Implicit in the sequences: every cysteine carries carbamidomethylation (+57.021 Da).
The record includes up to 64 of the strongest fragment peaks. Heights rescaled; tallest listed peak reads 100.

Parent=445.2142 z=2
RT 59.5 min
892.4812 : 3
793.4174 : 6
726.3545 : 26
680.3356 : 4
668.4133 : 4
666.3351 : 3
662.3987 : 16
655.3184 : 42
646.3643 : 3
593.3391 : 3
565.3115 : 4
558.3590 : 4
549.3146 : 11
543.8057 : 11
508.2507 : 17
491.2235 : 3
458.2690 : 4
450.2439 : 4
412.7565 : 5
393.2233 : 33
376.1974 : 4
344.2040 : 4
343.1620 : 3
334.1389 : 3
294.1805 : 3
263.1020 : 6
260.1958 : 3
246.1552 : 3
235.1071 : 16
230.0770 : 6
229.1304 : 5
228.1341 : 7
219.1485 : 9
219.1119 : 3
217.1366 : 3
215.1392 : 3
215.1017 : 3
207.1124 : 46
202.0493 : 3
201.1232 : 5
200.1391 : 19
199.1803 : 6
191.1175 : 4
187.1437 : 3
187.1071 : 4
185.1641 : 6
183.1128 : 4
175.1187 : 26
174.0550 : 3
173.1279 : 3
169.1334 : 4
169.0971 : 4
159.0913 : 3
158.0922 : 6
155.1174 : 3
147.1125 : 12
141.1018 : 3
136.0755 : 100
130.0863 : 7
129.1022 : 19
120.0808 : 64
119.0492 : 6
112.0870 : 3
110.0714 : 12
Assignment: YAFDFAR 0.99
Elemental formula: C43H56N10O11 | Calculated mass: 888.4130 Da | Mass error: +0.9 ppm | Matched intensity: 62% | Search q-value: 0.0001
Identified fragments:
mz,ion
175.1187,y1 +R
246.1552,y2 +A
393.2233,y3 +F
508.2507,y4 +D
655.3184,y5 +F
726.3545,y6 +A
235.1071,b2 +YA
158.0922,y1-NH3
229.1304,y2-NH3
376.1974,y3-NH3
491.2235,y4-NH3
207.1124,a2
191.1175,int. AF-CO
219.1119,int. AF
263.1020,int. FD
334.1389,int. AFD
112.0870,immonium R-NH3
120.0808,immonium F
136.0755,immonium Y

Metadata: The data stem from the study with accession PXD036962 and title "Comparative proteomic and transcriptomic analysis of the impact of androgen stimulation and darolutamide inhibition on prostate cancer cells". Material from Homo sapiens was analysed. Sample conditions: strain: VCaP; material: prostate cancer cell line. Peptides were produced with trypsin as the protease. Data were collected with HCD fragmentation on Q Exactive Plus.